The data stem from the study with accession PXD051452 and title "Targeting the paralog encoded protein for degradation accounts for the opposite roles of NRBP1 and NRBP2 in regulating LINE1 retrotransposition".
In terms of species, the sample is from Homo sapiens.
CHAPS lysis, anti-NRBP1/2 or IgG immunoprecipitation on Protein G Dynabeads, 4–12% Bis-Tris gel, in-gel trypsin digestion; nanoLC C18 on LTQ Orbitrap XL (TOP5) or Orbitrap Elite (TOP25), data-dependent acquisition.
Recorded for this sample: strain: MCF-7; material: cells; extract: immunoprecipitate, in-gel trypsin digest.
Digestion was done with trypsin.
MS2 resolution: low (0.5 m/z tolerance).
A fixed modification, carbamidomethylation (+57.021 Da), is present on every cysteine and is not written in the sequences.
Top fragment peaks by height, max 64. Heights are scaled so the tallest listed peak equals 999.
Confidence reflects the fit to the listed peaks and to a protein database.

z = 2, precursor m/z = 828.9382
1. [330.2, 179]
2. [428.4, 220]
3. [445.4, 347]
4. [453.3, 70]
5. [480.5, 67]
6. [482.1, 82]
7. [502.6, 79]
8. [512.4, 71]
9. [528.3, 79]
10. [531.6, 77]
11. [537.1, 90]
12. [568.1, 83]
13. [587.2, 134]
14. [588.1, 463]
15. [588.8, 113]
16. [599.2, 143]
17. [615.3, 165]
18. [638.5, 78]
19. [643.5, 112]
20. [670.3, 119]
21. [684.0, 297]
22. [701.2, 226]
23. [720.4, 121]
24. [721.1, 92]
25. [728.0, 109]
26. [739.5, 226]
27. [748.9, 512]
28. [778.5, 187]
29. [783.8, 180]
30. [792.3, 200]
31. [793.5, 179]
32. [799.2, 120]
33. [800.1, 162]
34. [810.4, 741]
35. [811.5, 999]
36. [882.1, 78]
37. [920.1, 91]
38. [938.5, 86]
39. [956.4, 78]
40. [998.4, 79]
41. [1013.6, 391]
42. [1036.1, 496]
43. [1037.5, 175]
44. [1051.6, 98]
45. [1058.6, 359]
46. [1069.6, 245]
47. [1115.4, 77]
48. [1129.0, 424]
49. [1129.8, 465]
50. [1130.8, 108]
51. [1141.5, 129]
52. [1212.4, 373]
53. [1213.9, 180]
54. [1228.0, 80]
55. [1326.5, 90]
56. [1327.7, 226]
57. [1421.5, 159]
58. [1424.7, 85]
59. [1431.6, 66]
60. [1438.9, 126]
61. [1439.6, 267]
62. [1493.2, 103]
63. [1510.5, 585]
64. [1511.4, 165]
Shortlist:
#1 AEVEVADELLE[Methyl]NLAK	good
Molecular formula: C72H121N17O27; Monoisotopic mass: 1655.8618 Da; Mass error: +0.0 ppm; Backbone bonds with an ion: 9 of 14; From protein: Golgi to ER traffic protein 4 homolog (GET4, Q7L5D6); Taxon: Homo sapiens; Measured neutral mass: 1655.862 Da
Peak identities: 1510.5 (b14); 1129.8 (y10); 588.1 (y5); 1212.4 (b11); 1058.6 (y9); 445.4 (y4); 1439.6 (b13); 1069.6 (b10); 701.2 (y6); 793.5 (y14 2+); 1511.4 (b14 iso1); 1421.5 (b13-H2O); 599.2 (b6); 1130.8 (y10 iso1); 1326.5 (b12); 938.5 (b9-H2O); 528.3 (b5); 956.4 (b9)